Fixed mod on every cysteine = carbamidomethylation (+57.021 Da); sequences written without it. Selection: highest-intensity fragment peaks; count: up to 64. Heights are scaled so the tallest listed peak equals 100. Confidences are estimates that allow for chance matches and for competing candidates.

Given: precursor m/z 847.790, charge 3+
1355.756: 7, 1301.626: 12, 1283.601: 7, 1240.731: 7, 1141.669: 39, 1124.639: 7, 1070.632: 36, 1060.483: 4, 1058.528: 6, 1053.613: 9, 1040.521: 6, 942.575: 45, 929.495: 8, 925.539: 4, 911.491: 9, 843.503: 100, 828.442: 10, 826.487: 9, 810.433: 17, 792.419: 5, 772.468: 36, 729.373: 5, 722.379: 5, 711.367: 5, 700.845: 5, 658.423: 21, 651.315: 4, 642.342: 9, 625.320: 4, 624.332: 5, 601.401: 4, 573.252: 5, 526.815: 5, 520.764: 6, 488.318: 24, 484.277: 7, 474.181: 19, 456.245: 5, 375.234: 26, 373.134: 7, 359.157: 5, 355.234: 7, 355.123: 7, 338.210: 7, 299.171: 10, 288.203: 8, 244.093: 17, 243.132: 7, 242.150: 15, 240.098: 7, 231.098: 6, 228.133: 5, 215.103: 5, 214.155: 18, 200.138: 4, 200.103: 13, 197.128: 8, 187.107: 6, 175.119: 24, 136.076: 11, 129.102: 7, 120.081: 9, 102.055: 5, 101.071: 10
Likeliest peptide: QILEGTSVTEQDVAQVANGILSIR
How sure: 99%
Molecular formula: C108H185N31O39; Monoisotopic mass: 2540.3446 Da; Explained intensity: 90%; Bond coverage: 21 of 23; Taxon: Mus musculus
Peak identities:
- 101.071: a1
- 102.055: Imm-E
- 175.119: y1
- 187.107: internal SV
- 200.103: internal AQ
- 200.138: internal QV-CO
- 214.155: a2
- 215.103: internal DV
- 228.133: internal QV
- 231.098: internal TE
- 242.150: b2
- 243.132: internal LE
- 244.093: internal QD
- 288.203: y2
- 299.171: internal VAQ
- 338.210: b3-NH3
- 355.123: internal EQD-H2O
- 355.234: b3
- 359.157: internal TEQ
- 373.134: internal EQD
- 375.234: y3
- 474.181: internal TEQD
- 484.277: b4
- 488.318: y4
- 526.815: y10-H2O 2+
- 601.401: y5
- 624.332: b6-H2O
- 625.320: b6-NH3
- 642.342: b6
- 658.423: y6
- 711.367: b7-H2O
- 729.373: b7
- 772.468: y7
- 810.433: b8-H2O
- 826.487: y8-NH3
- 828.442: b8
- 843.503: y8
- 911.491: b9-H2O
- 925.539: y9-NH3
- 929.495: b9
- 942.575: y9
- 1040.521: b10-H2O
- 1053.613: y10-NH3
- 1058.528: b10
- 1070.632: y10
- 1124.639: y11-NH3
- 1141.669: y11
- 1240.731: y12
- 1283.601: b12-H2O
- 1301.626: b12
- 1355.756: y13

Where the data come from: Organism of origin: Mus musculus. Sample conditions: genotype: wild type; material: lung; extract: integral membrane fraction (carbonate-extracted); time: adult. Proteolysis was carried out with trypsin.